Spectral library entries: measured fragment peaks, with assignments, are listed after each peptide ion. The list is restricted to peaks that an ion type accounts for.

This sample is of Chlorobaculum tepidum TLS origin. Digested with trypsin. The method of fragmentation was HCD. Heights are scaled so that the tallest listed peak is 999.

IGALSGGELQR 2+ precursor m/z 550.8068
185.129	32	int AL
201.123	49	int LS
240.134	30	int LSG-H2O
242.150	436	b3
244.094	16	int GGE
258.145	26	int LSG
286.152	28	y2-NH3
303.177	19	y2
327.239	93	a4
329.182	54	int GALS
331.126	28	int SGGE
355.235	20	b4
399.236	23	y3-NH3
416.262	49	y3
421.231	15	y8-H2O++
485.260	21	y10-H2O++
602.326	84	y5
659.348	456	y6
728.370	29	y7-H2O
729.354	33	y7-NH3
746.380	999	y7
859.464	295	y8
930.500	112	y9
987.522	416	y10
Confidence: 0.99

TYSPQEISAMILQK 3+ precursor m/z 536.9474
237.123	999	a2
257.161	189	y2-H2O
258.144	446	y2-NH3
265.118	427	b2
275.171	307	y2
388.255	583	y3
501.338	350	y4
632.380	315	y5
688.294	205	b6-H2O
703.417	343	y6
706.304	382	b6
790.449	884	y7
Confidence: 0.99